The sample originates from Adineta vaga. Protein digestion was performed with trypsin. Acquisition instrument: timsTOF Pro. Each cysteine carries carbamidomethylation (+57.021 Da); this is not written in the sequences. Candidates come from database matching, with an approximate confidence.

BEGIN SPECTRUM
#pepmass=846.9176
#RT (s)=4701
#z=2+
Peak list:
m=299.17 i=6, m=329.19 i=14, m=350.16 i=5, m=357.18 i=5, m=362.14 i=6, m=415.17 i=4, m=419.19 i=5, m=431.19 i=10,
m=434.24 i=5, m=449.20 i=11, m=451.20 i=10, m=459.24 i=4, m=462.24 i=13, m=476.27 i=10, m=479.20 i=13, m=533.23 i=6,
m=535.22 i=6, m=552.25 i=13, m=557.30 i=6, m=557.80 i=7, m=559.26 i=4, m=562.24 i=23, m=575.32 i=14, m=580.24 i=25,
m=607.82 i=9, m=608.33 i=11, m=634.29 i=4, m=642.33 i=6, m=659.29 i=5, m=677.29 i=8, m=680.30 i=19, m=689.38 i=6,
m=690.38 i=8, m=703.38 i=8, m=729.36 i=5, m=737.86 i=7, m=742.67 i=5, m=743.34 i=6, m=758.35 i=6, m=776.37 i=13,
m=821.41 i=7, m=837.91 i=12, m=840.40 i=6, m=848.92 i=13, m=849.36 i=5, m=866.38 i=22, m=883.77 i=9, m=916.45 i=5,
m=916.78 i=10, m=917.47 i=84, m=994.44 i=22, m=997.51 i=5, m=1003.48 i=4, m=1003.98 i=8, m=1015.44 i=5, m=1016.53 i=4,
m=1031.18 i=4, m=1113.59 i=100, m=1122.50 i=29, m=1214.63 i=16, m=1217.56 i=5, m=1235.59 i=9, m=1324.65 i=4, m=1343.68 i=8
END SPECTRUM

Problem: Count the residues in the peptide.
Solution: Peptide length = 15 residues.

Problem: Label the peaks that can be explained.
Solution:
329.19  y3
476.27  y4
689.38  y6
917.47  y8
459.24  y8^2
1016.53  y9
1113.59  y10
557.30  y10^2
1214.63  y11
607.82  y11^2
1343.68  y12
737.86  y13^2
350.16  b3
479.20  b4
580.24  b5
677.29  b6
776.37  b7
1217.56  b11
562.24  b5-H2O
659.29  b6-H2O
758.35  b7-H2O
451.20  a4
552.25  a5
837.91  parent-H2O^2
362.14  internal-MET
557.80  y10^2 M+1
608.33  y11^2 M+1

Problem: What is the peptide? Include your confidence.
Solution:
1. FAMETPVPMNVFPGR (prob. 99%)

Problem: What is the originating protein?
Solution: Galectin (XAT740_LOCUS47207, A0A816AIW4, Adineta ricciae), residues 152 to 166; the same sequence is also encoded elsewhere (other genes: 8).

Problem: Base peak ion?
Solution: Identity of m/z 1113.59: y10 - the last 10 residues (PVPMNVFPGR), charge 1+.

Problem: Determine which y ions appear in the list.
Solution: y3, y4, y6, y8, y9, y10, y11, y12 and y13.